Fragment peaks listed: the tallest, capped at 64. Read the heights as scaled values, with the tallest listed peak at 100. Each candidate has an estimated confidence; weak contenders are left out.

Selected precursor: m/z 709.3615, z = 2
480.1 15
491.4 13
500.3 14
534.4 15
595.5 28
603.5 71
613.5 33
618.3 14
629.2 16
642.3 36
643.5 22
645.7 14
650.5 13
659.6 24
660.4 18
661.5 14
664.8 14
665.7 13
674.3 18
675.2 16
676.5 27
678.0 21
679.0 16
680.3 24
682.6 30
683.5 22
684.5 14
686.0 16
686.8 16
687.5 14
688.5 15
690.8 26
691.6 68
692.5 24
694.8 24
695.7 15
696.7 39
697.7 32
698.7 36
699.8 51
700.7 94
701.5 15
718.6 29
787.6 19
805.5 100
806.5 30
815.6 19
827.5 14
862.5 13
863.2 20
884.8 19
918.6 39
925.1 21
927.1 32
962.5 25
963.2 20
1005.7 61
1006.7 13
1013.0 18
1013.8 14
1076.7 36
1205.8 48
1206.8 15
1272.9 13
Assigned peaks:
  500.3 b5
  595.5 b6-H2O
  603.5 y7
  613.5 b6
  682.6 b7-H2O
  700.7 prec-H2O^2
  718.6 y8
  787.6 y9-H2O or a8
  805.5 y9
  806.5 y9 isotope
  815.6 b8
  918.6 y10
  1005.7 y11
  1006.7 y11 isotope
  1076.7 y12
  1205.8 y13
  1206.8 y13 isotope
Possible sequences:
1. VIEASLSDGGGGVEK (confidence 99%)
Formula: C59H100N16O24
Theoretical neutral mass: 1416.7096 Da
Error: -0.8 ppm
Bond coverage: 7 of 14
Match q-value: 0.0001
Precursor neutral mass: 1416.708 Da
Order taken from the database: V1-I2, G9-K15

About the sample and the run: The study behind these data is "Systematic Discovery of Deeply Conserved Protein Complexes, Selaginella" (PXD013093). Origin (species): Selaginella moellendorffii. Sample conditions: run type: fraction series; material: green tissue; extract: native protein extract, size exclusion chromatography; fraction: SEC fraction 26. Enzymatic digestion was performed using trypsin. MS/MS acquired on Orbitrap Fusion Lumos. Fragment m/z values are accurate only to about 0.5.